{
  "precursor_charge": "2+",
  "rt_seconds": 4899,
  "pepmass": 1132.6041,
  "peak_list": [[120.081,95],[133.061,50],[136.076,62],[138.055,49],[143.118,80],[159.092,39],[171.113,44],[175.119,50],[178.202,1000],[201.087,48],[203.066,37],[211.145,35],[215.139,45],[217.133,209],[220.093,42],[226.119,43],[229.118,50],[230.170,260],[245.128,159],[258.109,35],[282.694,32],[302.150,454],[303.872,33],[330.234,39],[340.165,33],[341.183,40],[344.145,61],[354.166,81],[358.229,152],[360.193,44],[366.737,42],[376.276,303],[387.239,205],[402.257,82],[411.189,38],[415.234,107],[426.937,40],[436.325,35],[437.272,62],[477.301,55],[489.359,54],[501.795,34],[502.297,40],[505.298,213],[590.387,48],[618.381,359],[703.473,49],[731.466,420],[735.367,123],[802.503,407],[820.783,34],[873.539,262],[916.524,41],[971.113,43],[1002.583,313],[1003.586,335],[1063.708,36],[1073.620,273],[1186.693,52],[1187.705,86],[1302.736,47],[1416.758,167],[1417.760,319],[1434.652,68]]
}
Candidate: [TMT6plex]-QFLLAAEAIDDIPFGITSN [0.99]
Mods: a TMT 6/10/11-plex tag on the N-terminus
Elemental formula: C101[13C]4H163N22[15N]O32
Calculated mass: 2263.1939 Da
Precursor error: -0.1 ppm
Explained intensity: 53%
Bond coverage: 12 of 18
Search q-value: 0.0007
Precursor neutral mass: 2263.194 Da
Termini: one end was not made by the enzyme
Annotated peaks:
mz,ion
133.061,y1
220.093,y2
735.367,y7
358.229,b1
505.298,b2
618.381,b3
731.466,b4
802.503,b5
873.539,b6
1002.583,b7
1073.620,b8
1416.758,b11
203.066,y2-17
330.234,a1
477.301,a2
590.387,a3
703.473,a4
302.150,int. PFG
344.145,int. IDD
415.234,int. IPFG
120.081,F immonium
230.170,cleaved tag
1003.586,b7 13C

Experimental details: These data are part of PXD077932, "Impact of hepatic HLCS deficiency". Organism of origin: Mus musculus. Sample details: run type: fraction series; material: liver; genotype: Hlcs floxed; time: 24 h fasted; tmt mix: eGFP-injected control and iCre-injected Hlcs liver knockout; fraction: 7. The proteins were cleaved with trypsin. MS/MS on Orbitrap Fusion Lumos, fragmentation by HCD.